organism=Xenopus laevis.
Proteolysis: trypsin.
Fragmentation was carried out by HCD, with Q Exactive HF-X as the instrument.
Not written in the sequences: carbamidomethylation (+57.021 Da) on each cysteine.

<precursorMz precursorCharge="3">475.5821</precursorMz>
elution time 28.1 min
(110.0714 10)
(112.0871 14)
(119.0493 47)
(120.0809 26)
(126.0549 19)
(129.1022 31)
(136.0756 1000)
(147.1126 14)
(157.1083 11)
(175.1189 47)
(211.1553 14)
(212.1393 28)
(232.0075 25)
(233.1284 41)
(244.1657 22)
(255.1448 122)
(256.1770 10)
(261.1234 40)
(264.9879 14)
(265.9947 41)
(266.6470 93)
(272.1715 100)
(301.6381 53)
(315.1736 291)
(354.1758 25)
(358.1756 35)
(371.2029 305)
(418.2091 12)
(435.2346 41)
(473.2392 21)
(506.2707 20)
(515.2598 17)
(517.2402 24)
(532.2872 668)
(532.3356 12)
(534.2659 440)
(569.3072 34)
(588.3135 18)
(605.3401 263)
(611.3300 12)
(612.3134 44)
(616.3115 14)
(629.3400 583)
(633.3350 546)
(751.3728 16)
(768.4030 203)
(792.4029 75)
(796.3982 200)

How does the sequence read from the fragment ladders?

Precursor: m/z 475.5821; charge: 3+; neutral mass: 1423.724 Da.

y ions read from the C-terminal end; the starting point is water plus a proton (19.018):
y1 175.1189: +156.1011 = R
y2 272.1715: +97.0526 = P
y3 435.2346: +163.0631 = Y
y4 532.2872: +97.0526 = P
y5 629.3400: +97.0528 = P
y6 792.4029: +163.0629 = Y
Gap between the last y ion and the whole peptide (MH+): 632.33 = a gap, not read here

From a start of one proton (1.007), the b ions read from the N-terminal end:
b2 256.1770: +255.1697 = possibly R + V
b3 371.2029: +115.0259 = D
b4 534.2659: +163.0630 = Y
b5 633.3350: +99.0691 = V
b6 796.3982: +163.0632 = Y

Partial sequence: (255.1697 Da)DYVYPPYPR.

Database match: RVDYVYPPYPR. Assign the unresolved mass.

RV weighs 255.170, for the gap of 255.1697.
Whole peptide: calculated 1423.725 Da, measured 1423.724.

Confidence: very strong, 99%
Fragment matches: 136.0756 = imm(Y), 532.2872 = y4, 629.3400 = y5, 633.3350 = b5, 534.2659 = b4, 371.2029 = b3, 315.1736 = y5++, 605.3401 = a5, 768.4030 = a6, 796.3982 = b6, 255.1448 = y2-NH3, 272.1715 = y2, 266.6470 = y4++, 792.4029 = y6, 175.1189 = y1, 612.3134 = y5-NH3, 233.1284 = int(YP-CO), 435.2346 = y3, 261.1234 = int(YP), 358.1756 = int(YPP), 120.0809 = b2-NH3++, 354.1758 = b3-NH3, 517.2402 = b4-NH3, 506.2707 = a4, 515.2598 = y4-NH3, 616.3115 = b5-NH3, 112.0871 = imm(R-NH3), 418.2091 = y3-NH3, 157.1083 = y1-H2O, 256.1770 = b2